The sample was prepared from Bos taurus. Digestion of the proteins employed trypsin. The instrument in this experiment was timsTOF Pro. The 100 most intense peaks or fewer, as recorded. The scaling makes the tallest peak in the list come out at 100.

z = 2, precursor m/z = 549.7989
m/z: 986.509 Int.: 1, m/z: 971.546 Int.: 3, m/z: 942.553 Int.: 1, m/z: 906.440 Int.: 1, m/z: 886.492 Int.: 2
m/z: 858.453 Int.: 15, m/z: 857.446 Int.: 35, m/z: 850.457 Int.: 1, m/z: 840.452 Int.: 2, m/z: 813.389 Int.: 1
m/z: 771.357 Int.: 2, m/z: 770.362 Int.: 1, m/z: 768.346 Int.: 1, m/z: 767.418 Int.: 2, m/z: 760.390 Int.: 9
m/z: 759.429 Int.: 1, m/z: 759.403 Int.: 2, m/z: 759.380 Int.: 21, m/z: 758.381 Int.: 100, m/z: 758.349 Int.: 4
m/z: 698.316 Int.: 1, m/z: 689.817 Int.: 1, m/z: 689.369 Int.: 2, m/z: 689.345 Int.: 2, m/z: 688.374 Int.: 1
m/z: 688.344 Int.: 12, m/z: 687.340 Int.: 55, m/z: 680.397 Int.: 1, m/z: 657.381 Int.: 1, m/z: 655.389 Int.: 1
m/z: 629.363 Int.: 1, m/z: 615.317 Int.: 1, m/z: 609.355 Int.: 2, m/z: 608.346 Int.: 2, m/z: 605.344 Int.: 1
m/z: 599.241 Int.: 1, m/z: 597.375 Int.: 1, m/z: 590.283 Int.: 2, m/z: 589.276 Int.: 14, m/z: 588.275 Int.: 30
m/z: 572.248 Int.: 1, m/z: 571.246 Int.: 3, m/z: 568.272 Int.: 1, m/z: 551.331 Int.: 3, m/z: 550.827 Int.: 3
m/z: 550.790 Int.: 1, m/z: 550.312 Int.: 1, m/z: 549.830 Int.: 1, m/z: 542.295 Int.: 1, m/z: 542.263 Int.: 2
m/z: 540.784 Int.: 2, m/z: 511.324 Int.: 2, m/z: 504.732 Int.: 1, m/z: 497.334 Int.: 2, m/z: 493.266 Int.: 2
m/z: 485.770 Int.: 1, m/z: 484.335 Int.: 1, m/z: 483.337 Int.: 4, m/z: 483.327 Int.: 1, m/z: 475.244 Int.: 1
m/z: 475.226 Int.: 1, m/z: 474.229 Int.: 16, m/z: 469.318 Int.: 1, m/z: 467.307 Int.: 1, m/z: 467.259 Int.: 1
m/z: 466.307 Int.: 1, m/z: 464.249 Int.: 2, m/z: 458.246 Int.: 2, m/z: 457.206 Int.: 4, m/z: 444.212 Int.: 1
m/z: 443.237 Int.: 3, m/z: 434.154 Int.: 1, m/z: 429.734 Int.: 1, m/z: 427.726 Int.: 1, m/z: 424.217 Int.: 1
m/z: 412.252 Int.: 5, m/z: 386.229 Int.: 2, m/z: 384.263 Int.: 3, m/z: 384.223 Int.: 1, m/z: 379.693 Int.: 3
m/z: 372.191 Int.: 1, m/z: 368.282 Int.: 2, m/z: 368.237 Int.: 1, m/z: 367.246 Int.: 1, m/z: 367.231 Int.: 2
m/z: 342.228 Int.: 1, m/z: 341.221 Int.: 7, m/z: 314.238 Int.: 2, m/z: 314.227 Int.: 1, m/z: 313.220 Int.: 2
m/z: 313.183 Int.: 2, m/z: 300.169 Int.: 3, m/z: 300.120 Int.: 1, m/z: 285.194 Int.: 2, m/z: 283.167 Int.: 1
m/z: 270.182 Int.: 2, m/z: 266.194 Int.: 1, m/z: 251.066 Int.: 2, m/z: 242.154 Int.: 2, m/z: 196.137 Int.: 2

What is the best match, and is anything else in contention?
GALVAVNPSDR 0.99

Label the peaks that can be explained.
b3: 242.154
VAV internal: 270.182
PSD internal: 300.120
b4: 341.221
b4 iso1: 342.228
y7^2+: 379.693
VAVN internal: 384.223
a5: 384.263
b5: 412.252
y4-NH3: 457.206
y4: 474.229
a6: 483.327
a6 iso1: 484.335
y9^2+: 485.770
b6: 511.324
prec-H2O^2+: 540.784
y5-NH3: 571.246
y5-NH3 iso1: 572.248
y5: 588.275
y5 iso1: 589.276
y5 iso2: 590.283
b7-NH3: 608.346
b7-NH3 iso1: 609.355
y6: 687.340
y6 iso1: 688.344
y6 iso2: 689.345
y7: 758.381
y7 iso1: 759.380
y7 iso2: 760.390
y8: 857.446
y8 iso1: 858.453

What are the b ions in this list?
b3, b4, b5 and b6.

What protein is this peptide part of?
Thiopurine S-methyltransferase (TPMT, Q17QQ2), residues 153 to 163.